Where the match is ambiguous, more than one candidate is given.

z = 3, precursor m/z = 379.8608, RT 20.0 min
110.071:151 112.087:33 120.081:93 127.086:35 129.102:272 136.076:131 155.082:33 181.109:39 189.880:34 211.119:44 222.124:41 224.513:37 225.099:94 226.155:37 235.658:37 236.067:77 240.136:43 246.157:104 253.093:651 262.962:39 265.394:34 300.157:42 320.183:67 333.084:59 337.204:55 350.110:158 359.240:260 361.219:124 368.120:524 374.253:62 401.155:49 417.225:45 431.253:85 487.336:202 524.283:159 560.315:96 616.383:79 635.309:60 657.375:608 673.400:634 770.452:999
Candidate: DHDPGEKARL (confident, 99%)
PTMs: none
Molecular formula: C47H76N16O17
Calculated mass: 1136.5574 Da
Precursor error: +2.8 ppm
Bond coverage: 6 of 9
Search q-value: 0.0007
Source protein: Receptor-type tyrosine-protein phosphatase kappa (PTPRK, Q15262)
Protein positions: 84-93
Neutral mass: 1136.561 Da
Order taken from the database: D1-H2, A8-L10
Fragment assignments:
770.452 y7
253.093 b2
673.400 y6
368.120 b3
359.240 y3
487.336 y4
350.110 b3-18
110.071 imm. H
225.099 a2
616.383 y5
337.204 y6(2+)
235.658 y4-17(2+)
127.086 internal PG-28
155.082 internal PG
112.087 imm. R-17

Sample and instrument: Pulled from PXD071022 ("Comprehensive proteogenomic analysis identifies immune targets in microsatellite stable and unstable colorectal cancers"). Sample species: Homo sapiens. Frozen tumour tissue was homogenised and lysed in CHAPS. MHC I complexes were immunoprecipitated with W6/32, eluted with acid and peptides desalted on C18 stage tips. Runs used a nanoLC Aurora 25 cm C18 column with a 106 min gradient on an Orbitrap Ascend in DDA mode. Sample details: material: primary tumor tissue (colon); clinical group: colorectal adenocarcinoma; extract: HLA class I peptides (W6/32 immunoprecipitation). Note that the peptides were measured with no protease digestion. Note that the instrument was Orbitrap Ascend.